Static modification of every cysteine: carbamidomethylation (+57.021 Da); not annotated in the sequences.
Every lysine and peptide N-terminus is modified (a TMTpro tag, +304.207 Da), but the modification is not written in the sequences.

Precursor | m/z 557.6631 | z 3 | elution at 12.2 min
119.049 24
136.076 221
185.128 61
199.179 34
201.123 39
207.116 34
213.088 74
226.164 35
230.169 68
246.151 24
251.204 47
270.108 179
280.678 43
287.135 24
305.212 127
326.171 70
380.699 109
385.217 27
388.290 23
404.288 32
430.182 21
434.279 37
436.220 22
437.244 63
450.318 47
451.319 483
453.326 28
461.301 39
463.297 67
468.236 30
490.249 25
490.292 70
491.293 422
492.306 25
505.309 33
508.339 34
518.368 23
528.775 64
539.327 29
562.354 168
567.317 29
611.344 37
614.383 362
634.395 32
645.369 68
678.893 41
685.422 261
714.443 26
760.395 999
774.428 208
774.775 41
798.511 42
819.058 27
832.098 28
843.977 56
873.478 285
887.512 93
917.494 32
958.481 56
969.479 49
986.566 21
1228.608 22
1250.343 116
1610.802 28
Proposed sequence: WPGDILAYK (0.99)
PTMs: only the fixed ones
Molecular formula: C68[13C]14H125N13[15N]4O19
Theoretical neutral mass: 1669.9689 Da
From protein: ATP-binding cassette sub-family F member 2 (ABCF2, Q9UG63)
Location: 594-602
Organism: Homo sapiens
Measured neutral mass: 1669.967 Da
Stretches of unproven order: P2-G3
Fragment matches: [(760.395, "b4"), (451.319, "y1"), (491.293, "b1"), (614.383, "y2"), (873.478, "b5"), (685.422, "y3"), (136.076, "imm. Y"), (270.108, "PGD internal"), (305.212, "whole tag"), (645.369, "b3"), (463.297, "a1"), (185.128, "LA internal"), (798.511, "y4"), (226.164, "y1++"), (567.317, "PGDILA internal"), (986.566, "b6")]

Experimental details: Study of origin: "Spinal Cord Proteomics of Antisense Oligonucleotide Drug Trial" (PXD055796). Organism of origin: Homo sapiens. Urea lysis, LysC/trypsin digestion, HLB desalting, TMT labelling with a pooled internal standard per batch, high-pH reversed-phase offline fractionation, nano C18 180-min gradient, data-dependent HCD MS/MS on Orbitrap Astral. Sample conditions: run type: fraction series; material: spinal cord tissue; extract: high-pH reversed-phase peptide fraction; fraction: 23. Digestion enzyme: trypsin. Instrument and fragmentation method: Orbitrap Astral, HCD.